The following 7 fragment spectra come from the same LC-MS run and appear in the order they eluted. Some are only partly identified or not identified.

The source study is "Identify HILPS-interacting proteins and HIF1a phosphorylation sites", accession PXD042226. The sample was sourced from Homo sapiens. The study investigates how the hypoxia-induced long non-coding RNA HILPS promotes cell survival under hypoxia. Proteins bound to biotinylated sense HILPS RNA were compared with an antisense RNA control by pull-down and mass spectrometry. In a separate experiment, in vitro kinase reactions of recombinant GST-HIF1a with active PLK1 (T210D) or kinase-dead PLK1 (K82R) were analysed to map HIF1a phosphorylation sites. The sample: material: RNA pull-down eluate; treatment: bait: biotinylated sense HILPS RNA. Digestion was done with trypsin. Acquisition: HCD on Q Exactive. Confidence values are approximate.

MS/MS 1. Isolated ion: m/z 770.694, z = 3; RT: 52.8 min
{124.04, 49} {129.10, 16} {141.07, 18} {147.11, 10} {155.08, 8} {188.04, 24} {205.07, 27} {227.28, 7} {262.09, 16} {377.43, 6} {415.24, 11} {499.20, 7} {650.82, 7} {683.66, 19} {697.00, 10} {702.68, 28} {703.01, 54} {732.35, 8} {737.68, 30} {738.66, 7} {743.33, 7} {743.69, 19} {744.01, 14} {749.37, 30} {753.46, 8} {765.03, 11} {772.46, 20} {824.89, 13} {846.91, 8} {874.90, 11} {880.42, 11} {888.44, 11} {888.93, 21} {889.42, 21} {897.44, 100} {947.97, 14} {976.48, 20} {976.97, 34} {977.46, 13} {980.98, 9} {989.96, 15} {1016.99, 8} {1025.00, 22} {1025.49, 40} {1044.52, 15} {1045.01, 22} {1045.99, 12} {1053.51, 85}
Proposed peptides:
  GM(ox)GPGTPAGYGRGRE(me)EYEGPNK - doubtful, 10%
  GM(ox)GPGTPAGYGRGREE(me)YEGPNK - doubtful, 10%
  GM(ox)GPGTPAGYGRGREEYE(me)GPNK - doubtful, 10%
  GM(ox)GPGTPAGYGR(me)GREEYEGPNK - doubtful, 5%
Assignments (top candidate):
{124.04, 49} [unassigned] {129.10, 16} [y1-H2O] {141.07, 18} [b2-CH4SO] {147.11, 10} [y1] {155.08, 8} [GP internal] {188.04, 24} [unassigned] {205.07, 27} [b2] {227.28, 7} [unassigned] {262.09, 16} [b3] {377.43, 6} [unassigned] {415.24, 11} [y4] {499.20, 7} [b6-H2O] {650.82, 7} [unassigned] {683.66, 19} [unassigned] {697.00, 10} [unassigned] {702.68, 28} [y20 3+] {703.01, 54} [y20 3+ iso1] {732.35, 8} [unassigned] {737.68, 30} [unassigned] {738.66, 7} [unassigned] {743.33, 7} [unassigned] {743.69, 19} [unassigned] {744.01, 14} [unassigned] {749.37, 30} [precursor-CH4SO 3+] {753.46, 8} [unassigned] {765.03, 11} [precursor-NH3 3+] {772.46, 20} [unassigned] {824.89, 13} [unassigned] {846.91, 8} [unassigned] {874.90, 11} [b17-H2O 2+] {880.42, 11} [unassigned] {888.44, 11} [y16-H2O 2+] {888.93, 21} [y16-NH3 2+] {889.42, 21} [unassigned] {897.44, 100} [y16 2+] {947.97, 14} [y17 2+] {976.48, 20} [y18 2+] {976.97, 34} [y18 2+ iso1] {977.46, 13} [unassigned] {980.98, 9} [unassigned] {989.96, 15} [unassigned] {1016.99, 8} [unassigned] {1025.00, 22} [y19 2+] {1025.49, 40} [unassigned] {1044.52, 15} [y20-H2O 2+] {1045.01, 22} [y20-NH3 2+] {1045.99, 12} [unassigned] {1053.51, 85} [y20 2+]

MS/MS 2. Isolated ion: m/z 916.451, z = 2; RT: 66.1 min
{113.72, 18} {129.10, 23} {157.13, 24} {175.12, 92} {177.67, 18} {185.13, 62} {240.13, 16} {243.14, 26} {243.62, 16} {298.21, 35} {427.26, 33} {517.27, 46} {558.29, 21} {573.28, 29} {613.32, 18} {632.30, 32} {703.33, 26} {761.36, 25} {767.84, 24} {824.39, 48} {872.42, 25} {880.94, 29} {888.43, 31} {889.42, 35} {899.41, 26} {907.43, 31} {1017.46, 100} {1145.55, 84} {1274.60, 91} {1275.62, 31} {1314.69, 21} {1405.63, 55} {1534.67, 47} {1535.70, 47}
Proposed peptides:
  ALIEMEKQQQ(deam)DQVDR - leaning, 65%
  ALIEMEKQ(deam)QQDQVDR - doubtful, 20%
  ALIEMEKQQ(deam)QDQVDR - doubtful, 10%
Assignments (top candidate):
{113.72, 18} [unassigned] {129.10, 23} [unassigned] {157.13, 24} [a2] {175.12, 92} [y1] {177.67, 18} [unassigned] {185.13, 62} [b2] {240.13, 16} [unassigned] {243.14, 26} [unassigned] {243.62, 16} [unassigned] {298.21, 35} [b3] {427.26, 33} [b4] {517.27, 46} [y4] {558.29, 21} [b5] {573.28, 29} [y9 2+] {613.32, 18} [unassigned] {632.30, 32} [y5] {703.33, 26} [y11 2+] {761.36, 25} [y6] {767.84, 24} [y12 2+] {824.39, 48} [y13 2+] {872.42, 25} [y14-NH3 2+] {880.94, 29} [y14 2+] {888.43, 31} [unassigned] {889.42, 35} [y7] {899.41, 26} [unassigned] {907.43, 31} [precursor-H2O 2+] {1017.46, 100} [y8] {1145.55, 84} [y9] {1274.60, 91} [y10] {1275.62, 31} [unassigned] {1314.69, 21} [unassigned] {1405.63, 55} [y11] {1534.67, 47} [y12] {1535.70, 47} [unassigned]

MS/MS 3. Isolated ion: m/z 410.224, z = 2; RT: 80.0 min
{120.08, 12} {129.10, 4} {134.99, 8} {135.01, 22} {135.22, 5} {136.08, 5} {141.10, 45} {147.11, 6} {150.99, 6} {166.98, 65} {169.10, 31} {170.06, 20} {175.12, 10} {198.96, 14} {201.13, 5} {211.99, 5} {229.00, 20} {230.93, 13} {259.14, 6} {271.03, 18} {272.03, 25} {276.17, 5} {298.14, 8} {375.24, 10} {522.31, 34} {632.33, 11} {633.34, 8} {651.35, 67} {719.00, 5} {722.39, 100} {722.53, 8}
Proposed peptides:
  PAEFVTR - confident, 99%
Assignments:
{120.08, 12} [imm(F)] {129.10, 4} [unassigned] {134.99, 8} [unassigned] {135.01, 22} [unassigned] {135.22, 5} [unassigned] {136.08, 5} [unassigned] {141.10, 45} [a2] {147.11, 6} [unassigned] {150.99, 6} [unassigned] {166.98, 65} [unassigned] {169.10, 31} [b2] {170.06, 20} [unassigned] {175.12, 10} [y1] {198.96, 14} [unassigned] {201.13, 5} [unassigned] {211.99, 5} [unassigned] {229.00, 20} [unassigned] {230.93, 13} [unassigned] {259.14, 6} [y2-NH3] {271.03, 18} [unassigned] {272.03, 25} [unassigned] {276.17, 5} [y2] {298.14, 8} [b3] {375.24, 10} [y3] {522.31, 34} [y4] {632.33, 11} [unassigned] {633.34, 8} [y5-H2O] {651.35, 67} [y5] {719.00, 5} [unassigned] {722.39, 100} [y6] {722.53, 8} [unassigned]

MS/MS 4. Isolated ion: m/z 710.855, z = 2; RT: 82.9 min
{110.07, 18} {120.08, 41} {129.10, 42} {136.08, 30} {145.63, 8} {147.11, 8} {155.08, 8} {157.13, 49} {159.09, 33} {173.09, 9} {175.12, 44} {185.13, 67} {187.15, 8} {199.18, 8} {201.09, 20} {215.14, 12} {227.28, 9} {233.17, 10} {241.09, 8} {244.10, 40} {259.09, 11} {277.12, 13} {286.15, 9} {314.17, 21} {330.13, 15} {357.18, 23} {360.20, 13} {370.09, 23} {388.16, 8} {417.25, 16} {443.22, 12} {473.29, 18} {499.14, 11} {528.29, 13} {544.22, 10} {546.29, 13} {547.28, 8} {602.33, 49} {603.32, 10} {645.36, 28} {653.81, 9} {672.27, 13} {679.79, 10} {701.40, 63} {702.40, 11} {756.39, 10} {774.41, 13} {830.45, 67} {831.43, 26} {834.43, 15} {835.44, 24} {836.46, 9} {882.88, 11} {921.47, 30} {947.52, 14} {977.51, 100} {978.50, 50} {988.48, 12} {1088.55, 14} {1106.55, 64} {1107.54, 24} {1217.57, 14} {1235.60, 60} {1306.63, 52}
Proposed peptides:
  IAEEFE(cam)VELER - tentative, 55%
  IAEE(cam)FEVELER - doubtful, 10%
Assignments (top candidate):
{110.07, 18} [unassigned] {120.08, 41} [imm(F)] {129.10, 42} [unassigned] {136.08, 30} [unassigned] {145.63, 8} [unassigned] {147.11, 8} [unassigned] {155.08, 8} [unassigned] {157.13, 49} [a2] {159.09, 33} [unassigned] {173.09, 9} [unassigned] {175.12, 44} [y1] {185.13, 67} [b2] {187.15, 8} [unassigned] {199.18, 8} [unassigned] {201.09, 20} [unassigned] {215.14, 12} [unassigned] {227.28, 9} [unassigned] {233.17, 10} [unassigned] {241.09, 8} [unassigned] {244.10, 40} [unassigned] {259.09, 11} [unassigned] {277.12, 13} [unassigned] {286.15, 9} [y2-H2O] {314.17, 21} [b3] {330.13, 15} [AEE internal] {357.18, 23} [unassigned] {360.20, 13} [unassigned] {370.09, 23} [unassigned] {388.16, 8} [unassigned] {417.25, 16} [y3] {443.22, 12} [b4] {473.29, 18} [unassigned] {499.14, 11} [unassigned] {528.29, 13} [y4-H2O] {544.22, 10} [unassigned] {546.29, 13} [y4] {547.28, 8} [unassigned] {602.33, 49} [unassigned] {603.32, 10} [unassigned] {645.36, 28} [y5] {653.81, 9} [unassigned] {672.27, 13} [unassigned] {679.79, 10} [unassigned] {701.40, 63} [unassigned] {702.40, 11} [unassigned] {756.39, 10} [unassigned] {774.41, 13} [unassigned] {830.45, 67} [unassigned] {831.43, 26} [y6] {834.43, 15} [unassigned] {835.44, 24} [unassigned] {836.46, 9} [unassigned] {882.88, 11} [unassigned] {921.47, 30} [unassigned] {947.52, 14} [unassigned] {977.51, 100} [unassigned] {978.50, 50} [y7] {988.48, 12} [unassigned] {1088.55, 14} [unassigned] {1106.55, 64} [unassigned] {1107.54, 24} [y8] {1217.57, 14} [unassigned] {1235.60, 60} [unassigned] {1306.63, 52} [unassigned]

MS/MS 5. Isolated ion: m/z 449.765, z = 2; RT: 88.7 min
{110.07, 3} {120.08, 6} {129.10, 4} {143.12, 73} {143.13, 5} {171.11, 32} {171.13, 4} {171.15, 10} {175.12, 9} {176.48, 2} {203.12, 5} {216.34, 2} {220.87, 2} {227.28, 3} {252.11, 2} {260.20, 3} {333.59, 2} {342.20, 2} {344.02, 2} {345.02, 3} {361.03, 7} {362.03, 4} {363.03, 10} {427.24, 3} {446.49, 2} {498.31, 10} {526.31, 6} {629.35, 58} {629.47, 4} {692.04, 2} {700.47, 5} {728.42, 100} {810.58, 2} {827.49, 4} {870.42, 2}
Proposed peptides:
  AVVMD(-h2o)LLR - fairly confident, 85%
Assignments:
{110.07, 3} [unassigned] {120.08, 6} [unassigned] {129.10, 4} [unassigned] {143.12, 73} [a2] {143.13, 5} [unassigned] {171.11, 32} [b2] {171.13, 4} [unassigned] {171.15, 10} [unassigned] {175.12, 9} [y1] {176.48, 2} [unassigned] {203.12, 5} [unassigned] {216.34, 2} [unassigned] {220.87, 2} [unassigned] {227.28, 3} [unassigned] {252.11, 2} [unassigned] {260.20, 3} [unassigned] {333.59, 2} [unassigned] {342.20, 2} [unassigned] {344.02, 2} [unassigned] {345.02, 3} [unassigned] {361.03, 7} [unassigned] {362.03, 4} [unassigned] {363.03, 10} [unassigned] {427.24, 3} [unassigned] {446.49, 2} [unassigned] {498.31, 10} [y4] {526.31, 6} [unassigned] {629.35, 58} [y5] {629.47, 4} [unassigned] {692.04, 2} [unassigned] {700.47, 5} [unassigned] {728.42, 100} [y6] {810.58, 2} [unassigned] {827.49, 4} [y7] {870.42, 2} [unassigned]

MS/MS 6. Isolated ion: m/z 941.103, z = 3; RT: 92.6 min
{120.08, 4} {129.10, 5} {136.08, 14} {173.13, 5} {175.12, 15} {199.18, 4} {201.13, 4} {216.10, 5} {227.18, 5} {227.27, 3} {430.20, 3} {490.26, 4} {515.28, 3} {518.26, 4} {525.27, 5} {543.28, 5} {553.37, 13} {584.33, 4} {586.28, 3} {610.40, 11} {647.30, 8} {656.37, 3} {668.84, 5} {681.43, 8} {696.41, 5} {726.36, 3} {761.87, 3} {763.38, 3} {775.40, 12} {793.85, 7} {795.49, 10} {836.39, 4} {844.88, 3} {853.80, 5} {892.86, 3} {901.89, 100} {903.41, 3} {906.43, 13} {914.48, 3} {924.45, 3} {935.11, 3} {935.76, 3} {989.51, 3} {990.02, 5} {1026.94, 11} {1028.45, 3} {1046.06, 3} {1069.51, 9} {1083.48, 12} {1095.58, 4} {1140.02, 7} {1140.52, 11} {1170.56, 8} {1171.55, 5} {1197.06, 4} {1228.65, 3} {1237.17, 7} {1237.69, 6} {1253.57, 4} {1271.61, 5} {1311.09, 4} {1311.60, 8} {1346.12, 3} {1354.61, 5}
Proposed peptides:
  LSDGGLLLSYDGSSYTTYMKEEVDR + a sodium ion in place of a proton (+21.982 Da) (site open) - fairly confident, 90%
Assignments:
{120.08, 4} [unassigned] {129.10, 5} [unassigned] {136.08, 14} [imm(Y)] {173.13, 5} [a2] {175.12, 15} [y1] {199.18, 4} [LL-CO internal] {201.13, 4} [b2] {216.10, 5} [unassigned] {227.18, 5} [LL internal] {227.27, 3} [unassigned] {430.20, 3} [b5] {490.26, 4} [unassigned] {515.28, 3} [a6] {518.26, 4} [y4] {525.27, 5} [b6-H2O] {543.28, 5} [b6] {553.37, 13} [unassigned] {584.33, 4} [unassigned] {586.28, 3} [unassigned] {610.40, 11} [unassigned] {647.30, 8} [y5] {656.37, 3} [b7] {668.84, 5} [unassigned] {681.43, 8} [unassigned] {696.41, 5} [unassigned] {726.36, 3} [unassigned] {761.87, 3} [unassigned] {763.38, 3} [unassigned] {775.40, 12} [y6] {793.85, 7} [unassigned] {795.49, 10} [unassigned] {836.39, 4} [unassigned] {844.88, 3} [unassigned] {853.80, 5} [unassigned] {892.86, 3} [unassigned] {901.89, 100} [y15 2+] {903.41, 3} [y24 3+] {906.43, 13} [y7] {914.48, 3} [unassigned] {924.45, 3} [unassigned] {935.11, 3} [precursor-H2O 3+] {935.76, 3} [unassigned] {989.51, 3} [unassigned] {990.02, 5} [unassigned] {1026.94, 11} [y17 2+] {1028.45, 3} [unassigned] {1046.06, 3} [unassigned] {1069.51, 9} [y8] {1083.48, 12} [y18 2+] {1095.58, 4} [unassigned] {1140.02, 7} [y19 2+] {1140.52, 11} [y19 2+ iso1] {1170.56, 8} [y9] {1171.55, 5} [unassigned] {1197.06, 4} [unassigned] {1228.65, 3} [unassigned] {1237.17, 7} [unassigned] {1237.69, 6} [unassigned] {1253.57, 4} [y22 2+] {1271.61, 5} [y10] {1311.09, 4} [y23 2+] {1311.60, 8} [y23 2+ iso1] {1346.12, 3} [y24-NH3 2+] {1354.61, 5} [y24 2+]

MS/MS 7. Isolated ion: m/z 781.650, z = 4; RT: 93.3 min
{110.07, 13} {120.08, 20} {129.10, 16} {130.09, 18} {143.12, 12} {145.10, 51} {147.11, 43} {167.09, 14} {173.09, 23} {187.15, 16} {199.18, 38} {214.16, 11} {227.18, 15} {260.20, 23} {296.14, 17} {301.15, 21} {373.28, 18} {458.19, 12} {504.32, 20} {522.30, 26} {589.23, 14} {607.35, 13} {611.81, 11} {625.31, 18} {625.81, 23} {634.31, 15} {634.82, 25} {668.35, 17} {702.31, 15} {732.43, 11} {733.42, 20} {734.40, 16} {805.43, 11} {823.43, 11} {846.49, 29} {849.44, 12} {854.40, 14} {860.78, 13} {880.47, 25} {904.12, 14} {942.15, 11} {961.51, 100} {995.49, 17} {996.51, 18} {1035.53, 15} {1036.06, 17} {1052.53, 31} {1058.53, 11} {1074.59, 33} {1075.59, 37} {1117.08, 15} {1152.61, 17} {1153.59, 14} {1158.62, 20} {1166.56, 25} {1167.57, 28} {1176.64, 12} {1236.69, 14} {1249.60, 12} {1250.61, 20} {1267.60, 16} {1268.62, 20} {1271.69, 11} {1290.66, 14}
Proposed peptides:
  TAQIMFQAYGDKQGPLHGMLIN(deam)TPYVTK - leaning, 65%
  TAQIMFQAYGDKQ(deam)GPLHGMLINTPYVTK - doubtful, 15%
Assignments (top candidate):
{110.07, 13} [imm(H)] {120.08, 20} [imm(F)] {129.10, 16} [y1-H2O] {130.09, 18} [y1-NH3] {143.12, 12} [unassigned] {145.10, 51} [a2] {147.11, 43} [y1] {167.09, 14} [unassigned] {173.09, 23} [b2] {187.15, 16} [unassigned] {199.18, 38} [unassigned] {214.16, 11} [unassigned] {227.18, 15} [unassigned] {260.20, 23} [unassigned] {296.14, 17} [unassigned] {301.15, 21} [b3] {373.28, 18} [unassigned] {458.19, 12} [unassigned] {504.32, 20} [unassigned] {522.30, 26} [unassigned] {589.23, 14} [unassigned] {607.35, 13} [y5] {611.81, 11} [unassigned] {625.31, 18} [unassigned] {625.81, 23} [unassigned] {634.31, 15} [unassigned] {634.82, 25} [unassigned] {668.35, 17} [unassigned] {702.31, 15} [unassigned] {732.43, 11} [unassigned] {733.42, 20} [unassigned] {734.40, 16} [unassigned] {805.43, 11} [unassigned] {823.43, 11} [y7] {846.49, 29} [unassigned] {849.44, 12} [unassigned] {854.40, 14} [unassigned] {860.78, 13} [unassigned] {880.47, 25} [unassigned] {904.12, 14} [y24 3+] {942.15, 11} [unassigned] {961.51, 100} [unassigned] {995.49, 17} [unassigned] {996.51, 18} [unassigned] {1035.53, 15} [unassigned] {1036.06, 17} [unassigned] {1052.53, 31} [unassigned] {1058.53, 11} [unassigned] {1074.59, 33} [unassigned] {1075.59, 37} [unassigned] {1117.08, 15} [y20 2+] {1152.61, 17} [unassigned] {1153.59, 14} [unassigned] {1158.62, 20} [unassigned] {1166.56, 25} [unassigned] {1167.57, 28} [unassigned] {1176.64, 12} [unassigned] {1236.69, 14} [unassigned] {1249.60, 12} [unassigned] {1250.61, 20} [b23-NH3 2+] {1267.60, 16} [unassigned] {1268.62, 20} [unassigned] {1271.69, 11} [unassigned] {1290.66, 14} [unassigned]